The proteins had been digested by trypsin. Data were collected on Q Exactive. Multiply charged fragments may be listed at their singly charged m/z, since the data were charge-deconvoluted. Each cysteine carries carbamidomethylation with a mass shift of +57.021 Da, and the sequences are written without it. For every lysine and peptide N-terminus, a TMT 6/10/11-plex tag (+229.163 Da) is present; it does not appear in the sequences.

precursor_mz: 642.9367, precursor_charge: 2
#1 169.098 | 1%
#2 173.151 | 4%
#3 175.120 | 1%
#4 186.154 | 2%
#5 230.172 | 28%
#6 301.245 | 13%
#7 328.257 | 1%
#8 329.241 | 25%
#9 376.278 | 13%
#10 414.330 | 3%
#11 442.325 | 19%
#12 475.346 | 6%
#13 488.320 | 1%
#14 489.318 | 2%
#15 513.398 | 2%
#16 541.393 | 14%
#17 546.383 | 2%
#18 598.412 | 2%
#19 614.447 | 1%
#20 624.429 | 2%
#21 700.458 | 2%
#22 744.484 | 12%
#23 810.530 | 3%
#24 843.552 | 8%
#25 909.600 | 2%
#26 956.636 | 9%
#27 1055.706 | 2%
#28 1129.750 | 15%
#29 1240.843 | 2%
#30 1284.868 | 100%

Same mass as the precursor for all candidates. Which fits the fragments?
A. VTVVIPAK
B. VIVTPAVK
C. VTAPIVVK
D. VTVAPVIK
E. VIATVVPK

Answer: B
The matched b and y ions number 4 for A, 11 for B, 6 for C, 4 for D and 6 for E.

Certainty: 99%
Peak annotations: p = 1284.868, tag ion = 230.172, b1 = 329.241, b2 = 442.325, b3 = 541.393, y1 = 376.278, a1 = 301.245, y5 = 744.484, y7 = 956.636, y6 = 843.552, y2 = 475.346, a2 = 414.330, b6 = 810.530, b7 = 909.600, y3 = 546.383, a3 = 513.398, b4-H2O = 624.429, int. PA = 169.098